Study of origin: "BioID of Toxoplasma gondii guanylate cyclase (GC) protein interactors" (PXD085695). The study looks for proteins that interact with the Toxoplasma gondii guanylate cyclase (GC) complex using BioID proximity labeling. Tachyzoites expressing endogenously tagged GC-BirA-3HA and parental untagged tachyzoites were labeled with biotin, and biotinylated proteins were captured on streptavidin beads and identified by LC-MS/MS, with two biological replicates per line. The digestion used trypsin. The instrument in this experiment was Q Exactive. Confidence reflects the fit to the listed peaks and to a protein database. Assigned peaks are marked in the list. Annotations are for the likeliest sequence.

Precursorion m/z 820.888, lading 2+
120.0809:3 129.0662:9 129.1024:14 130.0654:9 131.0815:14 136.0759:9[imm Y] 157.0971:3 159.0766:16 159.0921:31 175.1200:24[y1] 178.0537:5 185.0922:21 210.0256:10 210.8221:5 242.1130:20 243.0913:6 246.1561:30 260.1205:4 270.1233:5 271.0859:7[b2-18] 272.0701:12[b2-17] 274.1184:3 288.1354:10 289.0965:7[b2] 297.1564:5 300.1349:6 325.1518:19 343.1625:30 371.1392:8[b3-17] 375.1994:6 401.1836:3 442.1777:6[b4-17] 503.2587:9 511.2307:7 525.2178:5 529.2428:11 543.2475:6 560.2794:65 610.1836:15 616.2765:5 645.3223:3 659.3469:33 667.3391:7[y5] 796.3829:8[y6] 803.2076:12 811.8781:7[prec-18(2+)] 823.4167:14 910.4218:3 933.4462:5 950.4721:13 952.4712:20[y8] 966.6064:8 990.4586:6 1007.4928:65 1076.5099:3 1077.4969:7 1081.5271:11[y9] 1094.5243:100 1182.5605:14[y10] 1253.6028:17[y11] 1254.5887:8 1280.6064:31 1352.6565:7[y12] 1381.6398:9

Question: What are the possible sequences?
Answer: QC[Carbamidomethyl]VATEGVESEYIR (prob. 0.99)

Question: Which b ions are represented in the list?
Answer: b2.

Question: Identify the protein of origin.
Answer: Putative U2 small nuclear ribonucleoprotein family protein (BN1205_044490, B9QFB9), residues 875 to 888.

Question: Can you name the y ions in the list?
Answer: y1, y5, y6, y8, y9, y10, y11 and y12.

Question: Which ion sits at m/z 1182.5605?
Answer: m/z 1182.5605: y10, the last 10 residues (TEGVESEYIR), charge 1+.